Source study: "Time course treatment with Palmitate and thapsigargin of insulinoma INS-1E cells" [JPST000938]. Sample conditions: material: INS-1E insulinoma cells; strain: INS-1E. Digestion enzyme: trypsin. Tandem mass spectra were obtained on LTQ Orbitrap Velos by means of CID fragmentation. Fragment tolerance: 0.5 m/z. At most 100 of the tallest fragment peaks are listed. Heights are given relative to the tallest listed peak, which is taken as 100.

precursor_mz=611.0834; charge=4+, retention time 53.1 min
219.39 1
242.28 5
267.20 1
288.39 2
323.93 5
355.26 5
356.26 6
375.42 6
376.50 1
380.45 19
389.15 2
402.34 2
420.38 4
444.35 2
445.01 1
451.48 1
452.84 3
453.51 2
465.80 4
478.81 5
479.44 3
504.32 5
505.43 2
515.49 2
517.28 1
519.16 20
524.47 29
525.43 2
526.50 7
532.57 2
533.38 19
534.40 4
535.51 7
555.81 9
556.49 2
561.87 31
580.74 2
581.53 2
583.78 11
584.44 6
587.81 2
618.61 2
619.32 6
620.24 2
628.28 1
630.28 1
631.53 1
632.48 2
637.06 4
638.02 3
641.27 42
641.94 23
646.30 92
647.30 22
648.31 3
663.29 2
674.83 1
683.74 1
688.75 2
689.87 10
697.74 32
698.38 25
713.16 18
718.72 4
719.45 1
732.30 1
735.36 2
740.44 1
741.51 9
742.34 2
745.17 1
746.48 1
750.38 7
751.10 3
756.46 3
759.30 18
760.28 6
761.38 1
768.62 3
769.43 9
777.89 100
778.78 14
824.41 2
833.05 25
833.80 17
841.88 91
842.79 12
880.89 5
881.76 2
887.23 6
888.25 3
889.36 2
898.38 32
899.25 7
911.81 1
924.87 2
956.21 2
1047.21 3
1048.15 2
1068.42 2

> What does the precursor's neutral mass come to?
From (m/z − 1.00728) × 4 we get 2440.304 Da.

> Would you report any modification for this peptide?
Yes. Mods: an iTRAQ 8-plex tag on the N-terminus, carbamidomethylation on C6 and an iTRAQ 8-plex tag on K10.

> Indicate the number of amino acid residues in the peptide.
Residue count: 15.

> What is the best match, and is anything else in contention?
[iTRAQ8plex]-DLILQC[Carbamidomethyl]LDDK[iTRAQ8plex]DESIR
Certainty: 99%

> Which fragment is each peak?
y4 (504.32) | y5 (619.32) | y7(2+) (583.78) | y8(2+) (641.27) | y9(2+) (697.74) | y10(2+) (777.89) | y10(3+) (519.16) | y11(2+) (841.88) | y11(3+) (561.87) | y12(2+) (898.38) | b2 (533.38) | b3 (646.30) | b4 (759.30) | b4(2+) (380.45) | b6(2+) (524.47) | b7(2+) (580.74) | y11-H2O(2+) (833.05) | b4-H2O (741.51) | y4 13C (505.43) | b2 13C (534.40) | y5 13C (620.24) | b3 13C (647.30) | b4-H2O 13C (742.34) | b4 13C (760.28)

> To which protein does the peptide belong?
AP-3 complex subunit delta-1 (Ap3d1, F7F0K5, Rattus norvegicus), residues 343 to 357.

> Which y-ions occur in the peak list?
y4, y5, y7, y8, y9, y10, y11 and y12.

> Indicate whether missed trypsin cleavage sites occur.
1; cleavage was missed after K10.